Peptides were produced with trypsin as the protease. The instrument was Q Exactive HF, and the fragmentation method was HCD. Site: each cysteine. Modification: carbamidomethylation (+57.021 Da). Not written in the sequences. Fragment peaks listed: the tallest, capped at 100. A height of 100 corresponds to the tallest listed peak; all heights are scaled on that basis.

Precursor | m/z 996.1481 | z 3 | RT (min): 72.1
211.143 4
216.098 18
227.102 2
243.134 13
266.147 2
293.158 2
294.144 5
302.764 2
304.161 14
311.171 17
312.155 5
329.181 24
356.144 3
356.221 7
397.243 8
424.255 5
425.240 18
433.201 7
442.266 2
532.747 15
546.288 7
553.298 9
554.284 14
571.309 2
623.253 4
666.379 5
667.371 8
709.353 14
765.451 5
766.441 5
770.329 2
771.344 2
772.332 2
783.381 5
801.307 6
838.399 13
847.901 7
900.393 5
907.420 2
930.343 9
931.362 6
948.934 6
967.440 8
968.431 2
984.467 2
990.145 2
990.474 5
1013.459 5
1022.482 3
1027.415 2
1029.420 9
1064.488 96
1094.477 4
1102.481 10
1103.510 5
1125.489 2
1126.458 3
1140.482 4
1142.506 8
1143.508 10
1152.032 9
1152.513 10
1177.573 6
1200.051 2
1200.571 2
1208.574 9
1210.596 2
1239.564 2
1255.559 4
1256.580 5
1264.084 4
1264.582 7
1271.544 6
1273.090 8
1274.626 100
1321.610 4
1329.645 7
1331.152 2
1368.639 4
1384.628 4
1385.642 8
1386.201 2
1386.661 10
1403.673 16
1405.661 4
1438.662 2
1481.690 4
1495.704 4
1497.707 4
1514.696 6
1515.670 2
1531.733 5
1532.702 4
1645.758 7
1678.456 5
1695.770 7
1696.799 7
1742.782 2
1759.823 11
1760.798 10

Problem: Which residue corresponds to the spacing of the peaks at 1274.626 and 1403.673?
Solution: The distance between the peaks is 129.047, which fits the residue mass of glutamate (E), 129.043.

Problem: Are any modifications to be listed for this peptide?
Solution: No, nothing to report.

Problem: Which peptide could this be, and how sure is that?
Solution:
  QSLLELVCFHNNQEPIPEEYIEER (99%)

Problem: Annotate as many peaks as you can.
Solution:
int. PI 211.14
b_2 216.10
int. EP 227.10
int. LE 243.13
y_2 304.16
b_3-H2O 311.17
b_3-NH3 312.16
b_3 329.18
int. PEE 356.14
int. LLE 356.22
b_4-H2O 424.26
b_4-NH3 425.24
y_3 433.20
b_4 442.27
y_8++ 532.75
y_4 546.29
b_5-H2O 553.30
b_5-NH3 554.28
b_5 571.31
b_6-H2O 666.38
b_6-NH3 667.37
y_5 709.35
b_7-H2O 765.45
b_7-NH3 766.44
b_13-H2O++ 783.38
y_6 838.40
b_14-H2O++ 847.90
y_15++ 948.93
y_7 967.44
prec-H2O+++ 990.15
prec-NH3+++ 990.47
y_16-H2O++ 1013.46
y_16++ 1022.48
y_8 1064.49
y_17++ 1102.48
y_18-NH3++ 1143.51
y_18++ 1152.03
y_9 1177.57
y_19-NH3++ 1200.05
y_19++ 1208.57
b_10-NH3 1210.60
y_20-H2O++ 1264.08
y_20-NH3++ 1264.58
y_20++ 1273.09
y_10 1274.63
y_21++ 1329.65
y_11-H2O 1385.64
y_11-NH3 1386.66
y_11 1403.67
b_12-NH3 1438.66
y_12-NH3 1514.70
y_12 1531.73
y_13 1645.76
b_14-NH3 1695.77
y_14-NH3 1742.78
y_14 1759.82

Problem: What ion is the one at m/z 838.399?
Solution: m/z 838.399 is due to y_6, that is, the last 6 residues (EYIEER), charge 1+.

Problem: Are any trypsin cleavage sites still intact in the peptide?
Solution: No missed cleavages.

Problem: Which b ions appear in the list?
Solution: b2, b3, b4 and b5.

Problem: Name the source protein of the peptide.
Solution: Small ribosomal subunit protein mS39 (Ptcd3, A1Z9A8), residues 169 to 192.